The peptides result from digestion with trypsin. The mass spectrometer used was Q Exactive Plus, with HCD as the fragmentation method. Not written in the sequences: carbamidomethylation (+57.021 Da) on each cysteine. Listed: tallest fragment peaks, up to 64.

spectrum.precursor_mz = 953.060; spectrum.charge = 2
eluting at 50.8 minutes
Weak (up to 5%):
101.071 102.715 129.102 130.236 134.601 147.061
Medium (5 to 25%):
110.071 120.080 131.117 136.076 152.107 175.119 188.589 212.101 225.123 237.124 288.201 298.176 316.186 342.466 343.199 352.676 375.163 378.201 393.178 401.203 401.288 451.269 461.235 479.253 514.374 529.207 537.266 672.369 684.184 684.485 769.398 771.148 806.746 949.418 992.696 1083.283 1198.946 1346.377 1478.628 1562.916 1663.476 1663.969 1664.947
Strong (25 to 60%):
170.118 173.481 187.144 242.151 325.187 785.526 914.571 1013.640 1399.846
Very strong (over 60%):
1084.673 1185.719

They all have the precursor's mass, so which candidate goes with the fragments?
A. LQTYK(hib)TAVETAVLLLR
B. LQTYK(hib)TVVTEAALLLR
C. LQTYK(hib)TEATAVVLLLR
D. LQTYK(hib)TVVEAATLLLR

A, namely LQTYK(hib)TAVETAVLLLR. In terms of matched b and y ions, the counts are 15 for A, 11 for B, 11 for C and 11 for D.

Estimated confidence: 0.90
Peak assignments: 101.071 = immonium Q | 136.076 = immonium Y | 175.119 = y1 | 225.123 = b2-NH3 | 242.151 = b2 | 288.201 = y2 | 298.176 = internal K(hib)T-H2O | 316.186 = internal K(hib)T | 325.187 = b3-H2O | 343.199 = b3 | 378.201 = internal YK(hib) | 393.178 = internal QTY | 401.203 = internal TAVE | 401.288 = y3 | 479.253 = internal TYK(hib) | 514.374 = y4 | 684.485 = y6 | 785.526 = y7 | 914.571 = y8 | 1013.640 = y9 | 1084.673 = y10 | 1185.719 = y11 | 1399.846 = y12 | 1562.916 = y13 | 1663.969 = y14